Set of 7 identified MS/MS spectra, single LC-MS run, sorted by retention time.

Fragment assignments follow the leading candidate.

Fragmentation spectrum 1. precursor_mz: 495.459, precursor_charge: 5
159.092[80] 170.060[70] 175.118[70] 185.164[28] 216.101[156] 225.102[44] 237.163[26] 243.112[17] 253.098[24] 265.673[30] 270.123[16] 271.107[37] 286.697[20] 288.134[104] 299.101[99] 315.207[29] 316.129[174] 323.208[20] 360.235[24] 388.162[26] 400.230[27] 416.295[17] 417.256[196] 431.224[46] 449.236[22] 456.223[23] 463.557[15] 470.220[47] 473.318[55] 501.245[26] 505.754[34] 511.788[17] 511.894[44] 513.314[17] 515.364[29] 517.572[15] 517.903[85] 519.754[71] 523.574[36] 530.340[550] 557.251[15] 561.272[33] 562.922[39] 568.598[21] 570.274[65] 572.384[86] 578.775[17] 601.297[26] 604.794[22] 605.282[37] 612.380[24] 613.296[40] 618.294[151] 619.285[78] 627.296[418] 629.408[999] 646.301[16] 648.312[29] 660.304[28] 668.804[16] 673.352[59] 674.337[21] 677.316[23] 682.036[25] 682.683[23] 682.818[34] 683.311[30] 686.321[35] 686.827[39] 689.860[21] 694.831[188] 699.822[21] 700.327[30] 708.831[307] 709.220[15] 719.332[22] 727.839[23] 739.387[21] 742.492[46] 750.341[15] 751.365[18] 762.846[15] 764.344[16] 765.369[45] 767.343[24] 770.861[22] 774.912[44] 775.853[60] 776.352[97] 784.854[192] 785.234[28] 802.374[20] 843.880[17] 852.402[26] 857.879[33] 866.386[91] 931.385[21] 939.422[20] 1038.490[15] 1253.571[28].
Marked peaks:
mz,ion
175.118,y1 +R
417.256,y2 +K[+114.0429]
530.340,y3 +L
265.673,y3^2
629.408,y4 +V
315.207,y4^2
742.492,y5 +I
316.129,b2 +WE
677.316,b12^2
727.839,b13^2 +T
784.854,b14^2 +N
523.574,b14^3
866.386,b15^2 +Y
400.230,y2-NH3
513.314,y3-NH3
612.380,y4-NH3
668.804,b12-NH3^2
719.332,b13-NH3^2
775.853,b14-H2O^2
776.352,b14-NH3^2
857.879,b15-NH3^2
288.134,a2
323.208,internal-PPK
601.297,internal-PPKYD
159.092,imm. W
ID: WEPPKYDGGSHVTNYIVLK[+114.0429]R
ID confidence: strong
Stretches of unproven order: W1-E2, P3-V12

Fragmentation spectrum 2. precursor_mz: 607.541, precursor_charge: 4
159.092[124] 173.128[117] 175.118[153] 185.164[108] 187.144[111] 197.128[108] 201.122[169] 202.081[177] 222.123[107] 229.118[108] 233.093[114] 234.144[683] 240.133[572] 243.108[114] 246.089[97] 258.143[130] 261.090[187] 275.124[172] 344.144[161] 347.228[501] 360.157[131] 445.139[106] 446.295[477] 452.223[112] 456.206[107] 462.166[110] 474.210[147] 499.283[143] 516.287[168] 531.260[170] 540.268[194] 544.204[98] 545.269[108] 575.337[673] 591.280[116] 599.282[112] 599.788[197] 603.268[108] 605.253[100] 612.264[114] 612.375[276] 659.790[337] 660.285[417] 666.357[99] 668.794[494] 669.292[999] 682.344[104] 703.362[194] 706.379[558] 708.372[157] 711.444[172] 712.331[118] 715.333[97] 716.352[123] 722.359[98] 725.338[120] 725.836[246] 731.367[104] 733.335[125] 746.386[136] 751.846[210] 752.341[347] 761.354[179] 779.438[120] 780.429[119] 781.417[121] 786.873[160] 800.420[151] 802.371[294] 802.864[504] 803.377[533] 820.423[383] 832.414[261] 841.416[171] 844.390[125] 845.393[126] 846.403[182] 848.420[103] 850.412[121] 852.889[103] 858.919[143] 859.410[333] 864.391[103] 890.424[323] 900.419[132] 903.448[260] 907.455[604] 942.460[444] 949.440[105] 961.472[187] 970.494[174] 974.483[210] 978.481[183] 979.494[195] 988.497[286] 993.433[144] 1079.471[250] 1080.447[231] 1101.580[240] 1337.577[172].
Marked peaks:
mz,ion
234.144,y2 +SK
347.228,y3 +I
446.295,y4 +V
575.337,y5 +E
706.379,y6 +M
820.423,y7 +N
907.455,y8 +S
978.481,y9 +A
258.143,b2 +EK
605.253,b5 +SEM
864.391,b7 +KM
993.433,b8 +E
668.794,b11^2 +IDD
725.338,b12^2 +L
890.424,y8-NH3
961.472,y9-NH3
903.448,y16-NH3^2
240.133,b2-H2O
456.206,b4-H2O
715.333,b6-H2O
659.790,b11-H2O^2
660.285,b11-NH3^2
751.846,b13-H2O^2
752.341,b13-NH3^2
852.889,b15-NH3^2
344.144,internal-IDD
360.157,internal-MEV
462.166,internal-SNME
ID: EKSEMKMEIDDLASNMEVISK
ID confidence: very strong
Stretches of unproven order: E1-K2, S3-M5, K6-M7, I9-D11, S20-K21

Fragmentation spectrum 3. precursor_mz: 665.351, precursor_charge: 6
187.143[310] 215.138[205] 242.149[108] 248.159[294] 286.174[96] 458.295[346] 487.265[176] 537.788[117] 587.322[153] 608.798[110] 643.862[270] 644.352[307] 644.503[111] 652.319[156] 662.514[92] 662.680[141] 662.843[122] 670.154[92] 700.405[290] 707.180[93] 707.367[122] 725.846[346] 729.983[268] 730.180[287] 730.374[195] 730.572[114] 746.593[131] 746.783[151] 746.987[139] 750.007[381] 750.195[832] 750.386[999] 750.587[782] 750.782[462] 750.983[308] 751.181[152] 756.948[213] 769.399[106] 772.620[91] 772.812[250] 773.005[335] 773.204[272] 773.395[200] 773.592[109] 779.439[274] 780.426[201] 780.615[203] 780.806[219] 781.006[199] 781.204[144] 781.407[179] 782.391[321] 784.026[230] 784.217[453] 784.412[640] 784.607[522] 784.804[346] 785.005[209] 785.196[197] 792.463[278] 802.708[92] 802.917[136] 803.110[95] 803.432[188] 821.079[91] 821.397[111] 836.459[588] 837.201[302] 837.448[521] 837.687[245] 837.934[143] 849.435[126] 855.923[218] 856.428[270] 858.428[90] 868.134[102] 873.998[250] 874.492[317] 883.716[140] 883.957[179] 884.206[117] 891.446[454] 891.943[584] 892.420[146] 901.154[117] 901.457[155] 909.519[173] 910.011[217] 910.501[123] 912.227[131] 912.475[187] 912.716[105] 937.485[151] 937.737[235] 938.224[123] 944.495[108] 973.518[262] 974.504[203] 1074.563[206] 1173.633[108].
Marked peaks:
mz,ion
248.159,y2 +TK
458.295,y4 +PI
779.439,y7 +PSH
836.459,y8 +G
973.518,y9 +H
487.265,y9^2
1074.563,y10 +T
537.788,y10^2
1173.633,y11 +V
587.322,y11^2
643.862,y12^2 +L
700.405,y13^2 +L
756.948,y14^2 +I
792.463,y15^2 +A
873.998,y16^2 +Y
909.519,y17^2 +A
803.110,y22^3
242.149,b3 +AGL
662.514,precursor-NH3^6
662.680,precursor-NH3^6 isotope
662.843,precursor-NH3^6 2nd isotope
874.492,y16^2 isotope
ID: AGLTNWHAGHIEVGHGMIC[+57.0215]KAYAILLVTHGPSHPITK
ID confidence: strong
Stretches of unproven order: A1-L3, T4-H15, G16-K20, P31-H33, P34-I35, T36-K37

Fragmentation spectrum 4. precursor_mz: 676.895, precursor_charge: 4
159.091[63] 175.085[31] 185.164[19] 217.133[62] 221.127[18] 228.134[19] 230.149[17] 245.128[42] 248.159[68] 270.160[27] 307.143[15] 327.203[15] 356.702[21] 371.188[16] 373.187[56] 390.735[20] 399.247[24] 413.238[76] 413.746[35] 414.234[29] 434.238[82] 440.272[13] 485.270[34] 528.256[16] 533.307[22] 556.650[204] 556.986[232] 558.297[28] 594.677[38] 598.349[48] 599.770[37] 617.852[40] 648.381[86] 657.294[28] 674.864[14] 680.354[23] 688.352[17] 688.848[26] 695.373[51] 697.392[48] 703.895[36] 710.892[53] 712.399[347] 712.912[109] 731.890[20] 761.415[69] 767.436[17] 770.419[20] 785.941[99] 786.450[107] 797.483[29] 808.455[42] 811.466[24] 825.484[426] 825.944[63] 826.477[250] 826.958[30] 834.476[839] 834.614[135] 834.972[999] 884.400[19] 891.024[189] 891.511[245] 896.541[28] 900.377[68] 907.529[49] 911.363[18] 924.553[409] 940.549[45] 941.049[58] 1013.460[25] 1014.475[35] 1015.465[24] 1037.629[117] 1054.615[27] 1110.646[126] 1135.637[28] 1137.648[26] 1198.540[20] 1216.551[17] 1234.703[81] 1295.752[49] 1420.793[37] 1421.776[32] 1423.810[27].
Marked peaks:
mz,ion
248.159,y2 +TK
434.238,y3 +W
533.307,y4 +V
1110.646,y9
1295.752,y11 +GK
648.381,y11^2
1423.810,y12 +Q
785.941,y13^2 +F
834.476,y14^2 +P
556.650,y14^3
891.024,y15^2 +I
940.549,y16^2 +V
826.477,y22^3
414.234,b4
485.270,b5 +A
598.349,b6 +L
712.399,b7 +N
356.702,b7^2
825.484,b8 +L
413.238,b8^2
924.553,b9 +V
1037.629,b10 +I
230.149,y2-H2O
703.895,y12-NH3^2
825.944,y14-NH3^2
1137.648,y20-NH3^2
695.373,b7-NH3
808.455,b8-NH3
907.529,b9-NH3
797.483,a8
217.133,internal-PF-CO
228.134,internal-LN
245.128,internal-PF
327.203,internal-NLV
371.188,internal-GEAL
373.187,internal-PFQ
159.091,imm. W
556.986,y14^3 isotope
786.450,y13^2 isotope
834.972,y14^2 isotope
941.049,y16^2 isotope
ID: KVGEALNLVIPFQGKPRPQVVWTK
ID confidence: very strong
Stretches of unproven order: K1-V2, G3-E4, G14-K15, P16-V20, T23-K24

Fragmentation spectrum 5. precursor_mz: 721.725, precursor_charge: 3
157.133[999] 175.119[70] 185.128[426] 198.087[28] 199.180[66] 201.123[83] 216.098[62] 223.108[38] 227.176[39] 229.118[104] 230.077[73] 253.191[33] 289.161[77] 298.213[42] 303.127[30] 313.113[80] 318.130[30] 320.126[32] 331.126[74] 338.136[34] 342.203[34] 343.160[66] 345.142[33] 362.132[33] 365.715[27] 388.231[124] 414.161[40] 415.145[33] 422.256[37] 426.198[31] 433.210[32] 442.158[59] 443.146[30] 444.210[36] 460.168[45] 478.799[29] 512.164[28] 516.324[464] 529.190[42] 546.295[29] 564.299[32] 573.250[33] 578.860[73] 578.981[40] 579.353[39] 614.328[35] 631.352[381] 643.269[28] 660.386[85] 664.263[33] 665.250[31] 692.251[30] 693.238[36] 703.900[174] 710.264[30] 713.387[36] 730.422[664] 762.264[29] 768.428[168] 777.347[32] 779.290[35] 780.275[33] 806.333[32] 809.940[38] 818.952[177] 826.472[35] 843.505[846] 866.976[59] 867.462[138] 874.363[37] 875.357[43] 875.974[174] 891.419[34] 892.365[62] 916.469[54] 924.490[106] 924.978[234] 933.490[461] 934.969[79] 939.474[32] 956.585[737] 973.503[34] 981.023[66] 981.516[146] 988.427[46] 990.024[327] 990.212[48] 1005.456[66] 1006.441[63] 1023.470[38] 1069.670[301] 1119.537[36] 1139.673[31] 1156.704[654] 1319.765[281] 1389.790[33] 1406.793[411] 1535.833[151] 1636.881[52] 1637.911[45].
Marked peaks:
mz,ion
175.119,y1 +R
289.161,y2 +N
388.231,y3 +V
516.324,y4 +K
631.352,y5 +D
730.422,y6 +V
365.715,y6^2
843.505,y7 +I
422.256,y7^2
956.585,y8 +L
478.799,y8^2
1069.670,y9 +L
1156.704,y10 +S
578.860,y10^2
1319.765,y11 +Y
660.386,y11^2
1406.793,y12 +S
703.900,y12^2
1535.833,y13 +E
768.428,y13^2
1636.881,y14 +T
818.952,y14^2
875.974,y15^2 +N
933.490,y16^2 +D
990.024,y17^2 +I
185.128,b2 +AI
298.213,b3 +I
614.328,y5-NH3
713.387,y6-NH3
826.472,y7-NH3
1139.673,y10-NH3
1389.790,y12-NH3
809.940,y14-H2O^2
866.976,y15-H2O^2
867.462,y15-NH3^2
924.490,y16-H2O^2
924.978,y16-NH3^2
981.023,y17-H2O^2
981.516,y17-NH3^2
157.133,a2
198.087,internal-NT-H2O
199.180,internal-II-CO
201.123,internal-SL
216.098,internal-NT
227.176,internal-II
229.118,internal-ID
230.077,internal-DN
313.113,internal-DNT-H2O
318.130,internal-TES
320.126,internal-SYS-H2O
331.126,internal-DNT
338.136,internal-SYS
342.203,internal-IID
343.160,internal-IDN
345.142,internal-NTE
444.210,internal-IDNT
460.168,internal-DNTE
ID: AIIDNTESYSLLIVDKVNR
ID confidence: very strong
Stretches of unproven order: A1-I2

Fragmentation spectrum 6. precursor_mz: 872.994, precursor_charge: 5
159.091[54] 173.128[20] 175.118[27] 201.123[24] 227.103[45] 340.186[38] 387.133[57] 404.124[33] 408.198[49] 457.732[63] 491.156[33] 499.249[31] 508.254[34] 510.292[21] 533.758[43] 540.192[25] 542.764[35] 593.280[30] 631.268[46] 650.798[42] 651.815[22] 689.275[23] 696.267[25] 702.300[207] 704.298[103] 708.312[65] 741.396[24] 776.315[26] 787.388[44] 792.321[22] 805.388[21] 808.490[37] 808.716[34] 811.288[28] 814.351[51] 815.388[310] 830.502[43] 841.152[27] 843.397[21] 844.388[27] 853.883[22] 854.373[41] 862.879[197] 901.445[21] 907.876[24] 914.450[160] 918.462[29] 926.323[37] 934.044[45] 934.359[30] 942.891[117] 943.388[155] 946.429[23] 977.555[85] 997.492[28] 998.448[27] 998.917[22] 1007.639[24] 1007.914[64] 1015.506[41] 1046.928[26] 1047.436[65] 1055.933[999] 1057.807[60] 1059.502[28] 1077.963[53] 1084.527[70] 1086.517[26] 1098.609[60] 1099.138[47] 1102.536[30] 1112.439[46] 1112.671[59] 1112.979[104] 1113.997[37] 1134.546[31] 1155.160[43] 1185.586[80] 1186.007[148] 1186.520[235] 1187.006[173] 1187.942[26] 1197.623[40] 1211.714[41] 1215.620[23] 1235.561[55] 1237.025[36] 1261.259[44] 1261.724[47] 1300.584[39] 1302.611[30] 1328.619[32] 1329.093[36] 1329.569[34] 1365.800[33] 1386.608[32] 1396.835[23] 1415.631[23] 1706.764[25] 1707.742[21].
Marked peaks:
mz,ion
175.118,y1 +R
741.396,y5
593.280,y8^2 +WEE
1300.584,y9 +D
650.798,y9^2
1415.631,y10 +D
708.312,y10^2
814.351,y12^2 +PD
862.879,y13^2 +P
942.891,y14^2 +C[+57.0215]
1055.933,y16^2 +PE
704.298,y16^3
1186.007,y18^2 +FI
1235.561,y19^2 +V
631.268,b5
702.300,b6 +A
815.388,b7 +L
408.198,b7^2
914.450,b8 +V
457.732,b8^2
1015.506,b9 +T
508.254,b9^2
1102.536,b10 +S
1215.620,b11 +L
946.429,b17^2
853.883,y13-H2O^2
854.373,y13-NH3^2
1046.928,y16-H2O^2
1047.436,y16-NH3^2
997.492,b9-H2O
499.249,b9-H2O^2
1084.527,b10-H2O
542.764,b10-H2O^2
1197.623,b11-H2O
844.388,b16-H2O^2
787.388,a7
173.128,internal-VT-CO
201.123,internal-VT
227.103,internal-PE
340.186,internal-IPE
387.133,internal-PEC[+57.0215]
404.124,internal-C[+57.0215]GAD
540.192,internal-PPDDD
696.267,internal-PEC[+57.0215]PPD
159.091,imm. W
943.388,y14^2 isotope
ID: HC[+57.0215]GYLALVTSLSC[+57.0215]GADWVFIPEC[+57.0215]PPDDDWEEHLC[+57.0215]RR
ID confidence: very strong
Stretches of unproven order: H1-L5, S12-W17, F19-I20, P21-E22, P25-D26, W29-E31, H32-R35

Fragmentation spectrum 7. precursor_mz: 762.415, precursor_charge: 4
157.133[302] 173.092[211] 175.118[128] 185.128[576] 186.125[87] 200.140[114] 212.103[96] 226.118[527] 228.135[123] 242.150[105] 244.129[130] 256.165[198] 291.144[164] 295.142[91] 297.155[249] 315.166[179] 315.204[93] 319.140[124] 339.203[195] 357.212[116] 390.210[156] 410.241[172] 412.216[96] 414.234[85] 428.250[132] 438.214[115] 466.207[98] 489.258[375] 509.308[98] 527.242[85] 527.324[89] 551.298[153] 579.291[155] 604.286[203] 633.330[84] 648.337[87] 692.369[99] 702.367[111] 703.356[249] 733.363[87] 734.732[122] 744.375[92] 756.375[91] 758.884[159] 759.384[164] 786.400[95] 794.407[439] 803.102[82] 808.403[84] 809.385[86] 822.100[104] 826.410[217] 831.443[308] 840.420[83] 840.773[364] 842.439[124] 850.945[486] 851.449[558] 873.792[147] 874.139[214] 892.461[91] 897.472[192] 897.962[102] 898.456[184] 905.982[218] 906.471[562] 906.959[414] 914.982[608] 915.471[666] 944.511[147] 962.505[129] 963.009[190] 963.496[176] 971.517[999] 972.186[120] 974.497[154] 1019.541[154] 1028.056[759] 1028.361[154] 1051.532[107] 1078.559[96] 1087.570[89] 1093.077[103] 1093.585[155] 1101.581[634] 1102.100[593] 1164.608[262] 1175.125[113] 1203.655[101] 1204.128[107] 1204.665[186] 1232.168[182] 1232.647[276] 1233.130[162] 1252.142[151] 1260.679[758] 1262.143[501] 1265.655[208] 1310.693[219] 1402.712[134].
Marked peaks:
mz,ion
175.118,y1 +R
489.258,y3 +WQ
604.286,y4 +D
703.356,y5 +V
831.443,y6 +K
1164.608,y9 +GYI
1265.655,y10 +T
633.330,y10^2
1402.712,y11 +H
758.884,y12^2 +N
794.407,y13^2 +A
850.945,y14^2 +L
914.982,y15^2 +Q
971.517,y16^2 +L
1028.056,y17^2 +L
1101.581,y18^2 +F
734.732,y18^3
1175.125,y19^2 +F
1203.655,y20^2 +G
1232.168,y21^2 +G
1260.679,y22^2 +G
840.773,y22^3
873.792,y23^3 +V
897.472,y24^3 +A
185.128,b2 +LA
256.165,b3 +A
357.212,b4 +T
428.250,b5 +A
527.324,b6 +V
842.439,y14-NH3^2
905.982,y15-H2O^2
906.471,y15-NH3^2
962.505,y16-H2O^2
963.009,y16-NH3^2
1019.541,y17-NH3^2
1093.077,y18-NH3^2
1252.142,y22-NH3^2
339.203,b4-H2O
410.241,b5-H2O
509.308,b6-H2O
974.497,b11-H2O
157.133,a2
173.092,internal-AT
226.118,internal-AAT-H2O
228.135,internal-AVG
242.150,internal-LQ
244.129,internal-AAT
295.142,internal-FF
315.166,internal-AATA
319.140,internal-GGGF
759.384,y12^2 isotope
851.449,y14^2 isotope
1093.585,y18-NH3^2 isotope
ID: LAATAVGGGFFLLQLANHTGYIKVDWQR
ID confidence: very strong
Stretches of unproven order: L1-A2, G20-I22, W26-Q27

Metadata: Derived from Mus musculus. Tibialis anterior muscles pooled per group (3-6 mice), proteins extracted and trypsin digested, diGly (K-ε-GG) peptides enriched with the PTMScan Ubiquitin Remnant Motif kit, LC-MS/MS on Orbitrap Fusion Lumos. Conditions of this sample: material: tibialis anterior muscle (pooled); extract: diGly (K-ε-GG) ubiquitin remnant peptide enrichment. Proteins were digested with trypsin. Run on Orbitrap Fusion Lumos, fragmented with HCD.